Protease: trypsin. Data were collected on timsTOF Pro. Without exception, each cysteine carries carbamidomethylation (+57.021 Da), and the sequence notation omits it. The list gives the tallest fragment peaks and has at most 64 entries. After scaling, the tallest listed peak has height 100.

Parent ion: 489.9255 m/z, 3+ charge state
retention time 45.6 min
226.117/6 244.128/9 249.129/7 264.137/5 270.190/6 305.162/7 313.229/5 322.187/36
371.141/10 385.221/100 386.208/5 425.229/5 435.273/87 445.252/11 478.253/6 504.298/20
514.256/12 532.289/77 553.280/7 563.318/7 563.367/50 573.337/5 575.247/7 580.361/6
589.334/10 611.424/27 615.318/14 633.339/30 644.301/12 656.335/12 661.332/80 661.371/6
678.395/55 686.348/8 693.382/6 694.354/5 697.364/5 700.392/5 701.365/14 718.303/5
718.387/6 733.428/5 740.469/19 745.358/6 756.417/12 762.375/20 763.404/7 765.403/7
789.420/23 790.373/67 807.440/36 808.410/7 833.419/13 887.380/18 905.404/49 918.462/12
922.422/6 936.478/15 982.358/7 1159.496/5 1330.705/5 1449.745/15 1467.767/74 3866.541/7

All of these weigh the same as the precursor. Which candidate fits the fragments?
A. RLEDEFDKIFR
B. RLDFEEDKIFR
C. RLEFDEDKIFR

B.

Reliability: near certain
Peaks accounted for: 244.128 is int(DK) | 270.190 is b2+ | 305.162 is y2-NH3+ | 322.187 is y2+ | 385.221 is b3+ | 435.273 is y3+ | 504.298 is a4+ | 532.289 is b4+ | 563.367 is y4+ | 633.339 is a5+ | 644.301 is b5-NH3+ | 656.335 is y10++ | 661.332 is b5+ | 661.371 is y5-NH3+ | 678.395 is y5+ | 762.375 is a6+ | 789.420 is y6-H2O+ | 790.373 is b6+ | 807.440 is y6+ | 905.404 is b7+ | 918.462 is y7-H2O+ | 936.478 is y7+ | 1467.767 is precursor+